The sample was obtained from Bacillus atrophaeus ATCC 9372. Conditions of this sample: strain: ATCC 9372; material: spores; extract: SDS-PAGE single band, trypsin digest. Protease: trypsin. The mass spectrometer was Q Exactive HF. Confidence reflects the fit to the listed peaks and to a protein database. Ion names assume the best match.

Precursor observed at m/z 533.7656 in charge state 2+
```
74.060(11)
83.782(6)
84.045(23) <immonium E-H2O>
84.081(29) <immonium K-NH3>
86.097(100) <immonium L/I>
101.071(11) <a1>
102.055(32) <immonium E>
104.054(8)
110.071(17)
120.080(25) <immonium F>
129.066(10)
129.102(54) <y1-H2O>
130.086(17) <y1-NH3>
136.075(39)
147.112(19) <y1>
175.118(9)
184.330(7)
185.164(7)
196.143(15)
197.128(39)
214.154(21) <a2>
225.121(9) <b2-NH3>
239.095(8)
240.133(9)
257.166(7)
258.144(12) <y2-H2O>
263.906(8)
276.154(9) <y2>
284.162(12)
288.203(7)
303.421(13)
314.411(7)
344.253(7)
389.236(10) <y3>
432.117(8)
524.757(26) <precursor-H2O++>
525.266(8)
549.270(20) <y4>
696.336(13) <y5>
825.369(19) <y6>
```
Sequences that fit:
1. QIEFC(+57.02)LEK	99%
Elemental formula: C47H75N11O15S; Monoisotopic mass: 1065.5165 Da; Cleavages seen: 6 of 7; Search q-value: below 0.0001; Protein: Endonuclease III (nth, A0ABM5LY81); Species: Bacillus atrophaeus; Neutral mass: 1065.517 Da; Residues the ladder does not order: Q1-I2